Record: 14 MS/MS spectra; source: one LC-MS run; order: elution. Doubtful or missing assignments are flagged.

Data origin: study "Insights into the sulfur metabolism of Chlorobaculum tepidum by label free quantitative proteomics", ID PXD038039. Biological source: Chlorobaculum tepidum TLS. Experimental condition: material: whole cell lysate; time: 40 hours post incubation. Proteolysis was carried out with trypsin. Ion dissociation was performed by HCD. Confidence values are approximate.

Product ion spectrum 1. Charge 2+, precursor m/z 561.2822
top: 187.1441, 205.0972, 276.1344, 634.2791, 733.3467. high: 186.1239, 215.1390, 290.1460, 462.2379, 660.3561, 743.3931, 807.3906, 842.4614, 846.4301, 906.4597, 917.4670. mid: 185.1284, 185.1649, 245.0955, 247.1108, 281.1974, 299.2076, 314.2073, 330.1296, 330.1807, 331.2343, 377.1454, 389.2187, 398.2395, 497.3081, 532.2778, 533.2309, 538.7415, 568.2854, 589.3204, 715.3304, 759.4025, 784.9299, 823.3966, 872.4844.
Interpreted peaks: internal-AL 185.1284, b2 205.0972, b3 276.1344, y2 290.1460, b4 389.2187, y4 533.2309, y5 634.2791, y6-H2O 715.3304, y6 733.3467, y7 846.4301, y8 917.4670
Assignment: GFALVTQDDR
Probability: 0.99
Probably mixed in: TLVM[+15.9949]AEEALK, charge 2, m/z 560.80; its peaks: b2 215.1390, b3 314.2073, y3 331.2343, b5 532.2778, y5 589.3204, y6 660.3561, y7 807.3906, y8 906.4597

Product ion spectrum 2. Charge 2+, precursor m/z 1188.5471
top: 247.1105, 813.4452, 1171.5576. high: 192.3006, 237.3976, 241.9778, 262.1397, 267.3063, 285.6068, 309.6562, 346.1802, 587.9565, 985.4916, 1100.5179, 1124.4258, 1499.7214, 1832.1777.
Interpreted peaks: b2 247.1105, y2 262.1397, b3 346.1802, y8 813.4452, y10 985.4916, y11 1100.5179, y12 1171.5576, y15 1499.7214
Assignment: VM[+15.9949]VGDETEQTVADGDGPVNALDK
Probability: 0.90

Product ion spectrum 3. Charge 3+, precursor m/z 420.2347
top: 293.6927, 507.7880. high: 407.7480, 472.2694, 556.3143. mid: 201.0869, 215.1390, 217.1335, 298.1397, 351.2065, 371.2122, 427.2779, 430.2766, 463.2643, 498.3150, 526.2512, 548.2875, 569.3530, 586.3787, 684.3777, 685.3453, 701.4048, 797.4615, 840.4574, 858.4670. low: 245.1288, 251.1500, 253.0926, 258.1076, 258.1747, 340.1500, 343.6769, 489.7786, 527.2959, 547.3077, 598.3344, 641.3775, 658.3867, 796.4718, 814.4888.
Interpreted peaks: internal-AE 201.0869, a2 217.1335, b2 245.1288, internal-DAA 258.1076, y4++ 258.1747, y5++ 293.6927, internal-PAE 298.1397, y6++ 351.2065, y10+++ 371.2122, y7++ 407.7480, y3-NH3 427.2779, y8-H2O++ 463.2643, y8++ 472.2694, y4-NH3 498.3150, y9++ 507.7880, internal-PAELD 526.2512, y10-H2O++ 547.3077, y10++ 556.3143, y5-NH3 569.3530, y5 586.3787, y6-NH3 684.3777, y6 701.4048, y7-H2O 796.4718, y7-NH3 797.4615, y7 814.4888
Assignment: FPAELDAAIRR
Probability: 0.99

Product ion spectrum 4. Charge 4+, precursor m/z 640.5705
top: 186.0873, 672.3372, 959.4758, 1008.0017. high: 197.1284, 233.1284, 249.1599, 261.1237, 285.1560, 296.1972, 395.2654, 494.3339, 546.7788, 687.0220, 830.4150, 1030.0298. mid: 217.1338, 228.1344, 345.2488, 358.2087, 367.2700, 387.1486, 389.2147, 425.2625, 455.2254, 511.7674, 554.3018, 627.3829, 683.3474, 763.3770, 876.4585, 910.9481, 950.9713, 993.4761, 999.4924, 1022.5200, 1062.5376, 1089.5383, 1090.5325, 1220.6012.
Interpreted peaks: b2 186.0873, internal-VP 197.1284, internal-QV 228.1344, internal-PY-CO 233.1284, internal-PY 261.1237, b3 285.1560, y3 425.2625, internal-PYPP 455.2254, y4 554.3018, y16+++ 672.3372, y5 683.3474, y6 830.4150, y14++ 910.9481, y15-NH3++ 950.9713, y15++ 959.4758, y7 993.4761, y16-NH3++ 999.4924, y16++ 1008.0017, y17++ 1089.5383, y9 1220.6012
Assignment: GQVPYPPVTREDNLYFEEIHR
Probability: 0.99

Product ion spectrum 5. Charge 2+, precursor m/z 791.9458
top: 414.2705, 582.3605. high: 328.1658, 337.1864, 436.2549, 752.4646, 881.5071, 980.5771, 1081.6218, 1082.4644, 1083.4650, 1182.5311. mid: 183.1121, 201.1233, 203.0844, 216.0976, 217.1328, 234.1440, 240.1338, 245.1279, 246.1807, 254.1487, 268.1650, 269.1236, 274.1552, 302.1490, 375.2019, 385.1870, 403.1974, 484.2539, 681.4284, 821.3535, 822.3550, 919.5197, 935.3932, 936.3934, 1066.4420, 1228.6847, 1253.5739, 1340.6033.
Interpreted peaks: b2-H2O 183.1121, b2 201.1233, internal-PF-CO 217.1328, b3-H2O 240.1338, internal-PF 245.1279, y2 246.1807, internal-AVP 268.1650, internal-GPF 302.1490, b4-H2O 337.1864, internal-TGPF 403.1974, y4 414.2705, internal-PAPAV 436.2549, b5-H2O 484.2539, y6 582.3605, y7 681.4284, y8 752.4646, y9 881.5071, y10 980.5771, y11 1081.6218, y12 1228.6847
Assignment: VTGPFTVEAVPAPAVK
Probability: 0.99

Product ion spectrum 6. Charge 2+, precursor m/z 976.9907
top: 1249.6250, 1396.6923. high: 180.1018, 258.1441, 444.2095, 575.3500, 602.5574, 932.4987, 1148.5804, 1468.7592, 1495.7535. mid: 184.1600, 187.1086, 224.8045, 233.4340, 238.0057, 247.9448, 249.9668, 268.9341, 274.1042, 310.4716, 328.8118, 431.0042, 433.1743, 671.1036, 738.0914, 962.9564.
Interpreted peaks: internal-TGV 258.1441, internal-DTG 274.1042, y5 575.3500, y8 932.4987, y10 1148.5804, y11 1249.6250, y12 1396.6923, y13 1495.7535
Assignment: LADTGVFTSEELDSTIVR
Probability: 0.90

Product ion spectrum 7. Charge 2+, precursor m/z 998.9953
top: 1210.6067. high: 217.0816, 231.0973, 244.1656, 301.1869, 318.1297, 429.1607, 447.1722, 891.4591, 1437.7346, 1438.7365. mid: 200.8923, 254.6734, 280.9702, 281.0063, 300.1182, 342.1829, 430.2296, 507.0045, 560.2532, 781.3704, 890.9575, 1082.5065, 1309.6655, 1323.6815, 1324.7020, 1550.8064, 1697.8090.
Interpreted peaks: y6 781.3704, y16++ 891.4591, y11 1210.6067, y12 1309.6655
Assignment: QSDLMIVAGTVTMKM[+15.9949]AER
Probability: 0.30
Could also be: QSDLMIVAGTVTM[+15.9949]KMAER, probability 0.25

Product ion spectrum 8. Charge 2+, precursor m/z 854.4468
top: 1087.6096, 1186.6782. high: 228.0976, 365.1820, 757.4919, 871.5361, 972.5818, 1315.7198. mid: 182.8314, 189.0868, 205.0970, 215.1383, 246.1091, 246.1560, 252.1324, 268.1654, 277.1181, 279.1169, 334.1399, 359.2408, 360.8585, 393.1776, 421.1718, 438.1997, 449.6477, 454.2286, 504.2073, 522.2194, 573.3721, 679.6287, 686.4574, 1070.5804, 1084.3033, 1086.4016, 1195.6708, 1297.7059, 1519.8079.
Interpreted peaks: b2 189.0868, internal-GF 205.0970, internal-LT 215.1383, b3-H2O 228.0976, b3 246.1091, y2 246.1560, internal-FE 277.1181, internal-GFE 334.1399, y3 359.2408, a4 365.1820, b4 393.1776, internal-SGFE 421.1718, b5-H2O 504.2073, b5 522.2194, y5 573.3721, y6 686.4574, y7 757.4919, y8 871.5361, y9 972.5818, y10-NH3 1070.5804, y10 1087.6096, y11 1186.6782, y12-H2O 1297.7059, y12 1315.7198, y14 1519.8079
Assignment: TSGFEVDTNALTLLAR
Probability: 0.99

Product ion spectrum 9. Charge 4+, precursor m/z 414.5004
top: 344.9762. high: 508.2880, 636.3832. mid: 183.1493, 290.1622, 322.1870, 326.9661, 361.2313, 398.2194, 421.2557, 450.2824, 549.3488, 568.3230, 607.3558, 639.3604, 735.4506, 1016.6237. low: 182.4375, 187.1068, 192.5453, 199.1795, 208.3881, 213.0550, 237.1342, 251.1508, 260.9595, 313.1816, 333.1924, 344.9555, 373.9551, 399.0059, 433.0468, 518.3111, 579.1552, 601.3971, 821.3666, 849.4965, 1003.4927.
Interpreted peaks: internal-FLH 398.2194, internal-LHVA 421.2557, y3 450.2824, y4 549.3488, y5 636.3832, b6 639.3604, y6 735.4506, y9 1016.6237
Assignment: AAFLHVAPLVSVFRK
Probability: 0.90

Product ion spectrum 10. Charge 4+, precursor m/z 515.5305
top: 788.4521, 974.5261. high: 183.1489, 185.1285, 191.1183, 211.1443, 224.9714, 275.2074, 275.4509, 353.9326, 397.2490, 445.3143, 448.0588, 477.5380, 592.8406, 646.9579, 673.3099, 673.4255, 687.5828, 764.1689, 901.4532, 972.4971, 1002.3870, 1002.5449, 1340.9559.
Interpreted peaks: internal-PL-CO 183.1489, b2 185.1285, internal-PL 211.1443, y2 275.2074, y4 445.3143, y10++ 592.8406, y6 673.4255, y7 788.4521, b9 972.4971, y8 974.5261
Assignment: IAFFAHTSPLWDDLGLKK
Probability: 0.90

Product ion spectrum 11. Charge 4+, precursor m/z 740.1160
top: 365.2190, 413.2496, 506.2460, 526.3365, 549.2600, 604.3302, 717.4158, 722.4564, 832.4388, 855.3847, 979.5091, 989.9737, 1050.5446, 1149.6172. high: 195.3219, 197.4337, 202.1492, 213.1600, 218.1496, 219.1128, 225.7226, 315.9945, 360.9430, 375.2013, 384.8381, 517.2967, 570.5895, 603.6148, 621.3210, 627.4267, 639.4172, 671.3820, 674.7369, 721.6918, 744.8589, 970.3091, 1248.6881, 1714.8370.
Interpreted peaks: y5 517.2967, b15+++ 570.5895, b16+++ 603.6148, y6 604.3302, y7 717.4158, y8 832.4388, b15++ 855.3847, y9 979.5091, b18++ 989.9737, y10 1050.5446, y11 1149.6172, y12 1248.6881
Assignment: M[+15.9949]GSNM[+15.9949]VEHLLELGHEVVAFDLSAEAVK
Probability: 0.90

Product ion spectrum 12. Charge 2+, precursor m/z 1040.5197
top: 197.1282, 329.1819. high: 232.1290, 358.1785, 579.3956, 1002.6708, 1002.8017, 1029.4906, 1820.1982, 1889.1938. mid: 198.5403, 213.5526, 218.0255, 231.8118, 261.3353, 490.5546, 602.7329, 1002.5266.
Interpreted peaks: y2 232.1290, y3 329.1819, internal-PIM[+15.9949] 358.1785, b9 1029.4906
Assignment: LLSNPIM[+15.9949]EDFSFELVPVN
Probability: 0.60

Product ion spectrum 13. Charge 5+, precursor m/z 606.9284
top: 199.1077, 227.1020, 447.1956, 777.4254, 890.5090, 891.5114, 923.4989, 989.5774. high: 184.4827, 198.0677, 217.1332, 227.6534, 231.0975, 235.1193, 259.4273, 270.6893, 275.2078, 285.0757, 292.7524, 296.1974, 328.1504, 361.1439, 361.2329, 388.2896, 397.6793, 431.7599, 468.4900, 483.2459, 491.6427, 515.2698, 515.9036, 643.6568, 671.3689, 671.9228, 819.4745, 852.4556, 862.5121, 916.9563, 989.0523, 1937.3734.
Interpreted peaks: y2 275.2078, internal-PET 328.1504, y3 388.2896, y17+++ 643.6568, y12++ 671.3689, b8 777.4254, y7 852.4556, a9 862.5121, b9 890.5090, y8 923.4989, b10 989.5774
Assignment: AGLLHDIGLVLPETEMPHALAGMEFLKK
Probability: 0.90

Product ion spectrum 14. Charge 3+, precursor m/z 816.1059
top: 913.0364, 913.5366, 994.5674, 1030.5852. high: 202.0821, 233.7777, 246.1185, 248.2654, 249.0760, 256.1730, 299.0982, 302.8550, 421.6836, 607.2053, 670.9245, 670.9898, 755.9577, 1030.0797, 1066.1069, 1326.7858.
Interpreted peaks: b3 202.0821, b4-H2O 299.0982, y13++ 755.9577, y16++ 913.0364, y16++ isotope 913.5366, y17++ 994.5674, y18++ 1030.0797, y11 1326.7858
Assignment: GGSDAAYSNIAIVNLIQTVIRDR
Probability: 0.90